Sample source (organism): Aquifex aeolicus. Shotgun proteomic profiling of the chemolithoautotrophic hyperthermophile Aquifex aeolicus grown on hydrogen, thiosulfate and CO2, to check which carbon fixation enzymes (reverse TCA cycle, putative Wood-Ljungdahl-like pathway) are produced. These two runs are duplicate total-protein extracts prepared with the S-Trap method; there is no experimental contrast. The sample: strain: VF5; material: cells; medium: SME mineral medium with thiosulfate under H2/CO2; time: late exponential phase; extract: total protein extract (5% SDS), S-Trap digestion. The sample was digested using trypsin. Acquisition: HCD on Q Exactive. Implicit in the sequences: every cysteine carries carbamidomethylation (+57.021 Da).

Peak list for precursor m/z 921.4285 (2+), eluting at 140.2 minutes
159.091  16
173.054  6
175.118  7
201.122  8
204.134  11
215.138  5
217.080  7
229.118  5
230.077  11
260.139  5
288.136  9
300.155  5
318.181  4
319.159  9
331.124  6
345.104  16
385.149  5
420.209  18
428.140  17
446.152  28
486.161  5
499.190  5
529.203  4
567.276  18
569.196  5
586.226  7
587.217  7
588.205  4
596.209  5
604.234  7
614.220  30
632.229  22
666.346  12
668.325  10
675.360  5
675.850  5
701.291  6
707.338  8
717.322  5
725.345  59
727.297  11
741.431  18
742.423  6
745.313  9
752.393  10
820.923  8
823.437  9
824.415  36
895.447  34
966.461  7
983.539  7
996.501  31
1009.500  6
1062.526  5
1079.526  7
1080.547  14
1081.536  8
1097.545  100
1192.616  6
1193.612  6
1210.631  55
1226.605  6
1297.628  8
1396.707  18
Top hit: DGGDTWITTAVGTFTDGK
Certainty: 0.99
Elemental formula: C80H120N20O30 | Monoisotopic mass: 1840.8479 Da | Precursor mass error: -3.0 ppm | Matched intensity: 75% | Backbone bonds with an ion: 15 of 17 | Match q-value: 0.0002 | Protein: Sulfur oxidation protein SoxB (soxB, O67671) | Protein positions: 142-159 | Organism: Aquifex aeolicus | Specificity: one end was not made by the enzyme | Order not fixed by the main ion series: D1-G2, G17-K18
Ion assignments:
1097.545  y11+
725.345  y7+
1210.631  y12+
824.415  y8+
895.447  y9+
996.501  y10+
614.220  b6-H2O+
446.152  b5+
632.229  b6+
420.209  y4+
567.276  y5+
1396.707  y13+
428.140  b5-H2O+
159.091  imm W
345.104  b4+
230.077  b3+
204.134  y2+
727.297  b7-H2O+
668.325  y6+
745.313  b7+
319.159  y3+
288.136  int. TW
707.338  y7-H2O+
604.234  a6+
217.080  int. DT
1079.526  y11-H2O+
173.054  b2+
1193.612  y12-NH3+
1192.616  y12-H2O+
331.124  int. GGDT
260.139  int. TW-CO
717.322  a7+
215.138  int. IT